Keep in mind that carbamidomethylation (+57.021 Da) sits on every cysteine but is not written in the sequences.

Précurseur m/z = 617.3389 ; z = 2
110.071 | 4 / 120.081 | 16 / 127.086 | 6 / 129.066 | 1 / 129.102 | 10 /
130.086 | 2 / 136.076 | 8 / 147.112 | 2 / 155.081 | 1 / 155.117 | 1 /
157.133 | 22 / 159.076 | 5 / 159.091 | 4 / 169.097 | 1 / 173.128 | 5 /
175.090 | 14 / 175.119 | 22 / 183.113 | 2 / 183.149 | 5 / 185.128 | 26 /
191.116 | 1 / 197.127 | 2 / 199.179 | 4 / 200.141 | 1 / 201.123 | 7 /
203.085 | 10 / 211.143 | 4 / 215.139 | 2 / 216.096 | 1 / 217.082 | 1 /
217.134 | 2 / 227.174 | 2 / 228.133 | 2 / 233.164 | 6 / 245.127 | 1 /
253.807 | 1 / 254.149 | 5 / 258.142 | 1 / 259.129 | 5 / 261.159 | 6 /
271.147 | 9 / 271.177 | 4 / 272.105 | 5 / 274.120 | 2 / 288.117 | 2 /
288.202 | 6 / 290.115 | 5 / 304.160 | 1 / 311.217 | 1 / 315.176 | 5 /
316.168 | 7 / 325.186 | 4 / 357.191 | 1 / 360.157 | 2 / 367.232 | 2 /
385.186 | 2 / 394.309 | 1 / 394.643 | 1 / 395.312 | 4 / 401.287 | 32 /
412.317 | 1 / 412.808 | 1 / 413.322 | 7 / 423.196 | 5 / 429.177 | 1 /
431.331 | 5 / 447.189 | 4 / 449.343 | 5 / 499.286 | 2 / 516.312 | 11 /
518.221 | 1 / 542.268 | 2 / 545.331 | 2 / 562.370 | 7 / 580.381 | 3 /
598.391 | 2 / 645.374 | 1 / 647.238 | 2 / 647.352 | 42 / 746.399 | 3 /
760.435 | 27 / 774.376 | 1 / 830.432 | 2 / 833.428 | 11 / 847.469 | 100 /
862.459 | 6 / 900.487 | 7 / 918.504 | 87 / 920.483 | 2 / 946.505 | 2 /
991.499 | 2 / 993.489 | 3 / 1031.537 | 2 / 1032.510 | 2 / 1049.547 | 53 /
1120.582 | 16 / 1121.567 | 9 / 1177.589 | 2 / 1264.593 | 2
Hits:
1) LAMASIMDILR (99%)
Molecular formula: C53H96N14O15S2
Monoisotopic mass: 1232.6621 Da
Precursor error: +0.9 ppm
Explained intensity: 71%
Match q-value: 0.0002
Source protein: Scavenger receptor class B member 1 (LOC409228, A0A7M7MW32)
Residues: 166-176
Species: Apis mellifera
Observed mass: 1232.663 Da
Order taken from the database: none
Fragment matches: 157.133 is a2 | 159.076 is int(AS) | 173.128 is int(SI-CO) | 175.090 is int(AM-CO) | 175.119 is y1 | 183.113 is int(SI-H2O) | 185.128 is b2 | 199.179 is int(IL-CO) | 201.123 is int(SI) | 203.085 is int(AM) | 227.174 is int(IL) | 271.177 is y2-NH3 | 272.105 is int(MAS-H2O) | 274.120 is int(AMA) | 288.202 is y2 | 290.115 is int(MAS) | 315.176 is y5-H2O++ | 316.168 is b3 | 360.157 is int(IMD) | 401.287 is y3 | 447.189 is int(SIMD) | 499.286 is y4-NH3 | 516.312 is y4 | 647.352 is y5 | 760.435 is y6 | 847.469 is y7 | 900.487 is y8-H2O | 918.504 is y8 | 1031.537 is y9-H2O | 1032.510 is y9-NH3 | 1049.547 is y9 | 1120.582 is y10

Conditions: Species sampled: Apis mellifera. The proteins had been digested by trypsin. Which instrument? Q Exactive.